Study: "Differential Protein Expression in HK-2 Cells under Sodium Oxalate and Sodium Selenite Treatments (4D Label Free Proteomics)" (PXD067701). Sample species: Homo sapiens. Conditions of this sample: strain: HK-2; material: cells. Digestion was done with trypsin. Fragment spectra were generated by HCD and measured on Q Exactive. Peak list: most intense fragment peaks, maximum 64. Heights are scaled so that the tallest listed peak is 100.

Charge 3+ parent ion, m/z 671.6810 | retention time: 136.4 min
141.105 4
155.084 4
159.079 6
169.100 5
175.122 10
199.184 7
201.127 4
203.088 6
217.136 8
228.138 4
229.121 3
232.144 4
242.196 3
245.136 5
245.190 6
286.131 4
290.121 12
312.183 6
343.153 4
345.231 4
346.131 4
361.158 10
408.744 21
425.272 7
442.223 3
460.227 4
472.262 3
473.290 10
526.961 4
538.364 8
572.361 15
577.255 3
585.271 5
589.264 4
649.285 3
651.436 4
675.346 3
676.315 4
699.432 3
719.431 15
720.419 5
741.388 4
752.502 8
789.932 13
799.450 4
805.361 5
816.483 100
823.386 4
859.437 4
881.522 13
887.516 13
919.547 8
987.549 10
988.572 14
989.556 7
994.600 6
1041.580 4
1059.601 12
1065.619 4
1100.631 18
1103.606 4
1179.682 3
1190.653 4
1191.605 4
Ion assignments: 175.122 -> y1 +R, 232.144 -> y2 +G, 345.231 -> y3 +I, 473.290 -> y4 +Q, 572.361 -> y5 +V, 719.431 -> y6 +F, 816.483 -> y7 +P, 408.744 -> y7²⁺, 887.516 -> y8 +A, 988.572 -> y9 +T, 1059.601 -> y10 +A, 1190.653 -> y11 +M, 159.079 -> b2 +SA, 290.121 -> b3 +M, 361.158 -> b4 +A, 460.227 -> b5 +V, 589.264 -> b6 +E, 676.315 -> b7 +S, 823.386 -> b8 +F, 799.450 -> y7-NH3, 1041.580 -> y10-H2O, 343.153 -> b4-H2O, 442.223 -> b5-H2O, 805.361 -> b8-H2O, 141.105 -> internal AP-CO, 169.100 -> internal AP, 201.127 -> internal VE-CO, 203.088 -> internal AM, 228.138 -> internal VQ, 229.121 -> internal VE, 472.262 -> internal PFVQ
Candidates, best first:
#1 SAMAVESFMATAPFVQIGR: 99%
Precursor mass error: +17.5 ppm | Bonds covered: 17 of 18 | From protein: Transmembrane protein 43 (TMEM43, Q9BTV4) | Order not fixed by the main ion series: S1-A2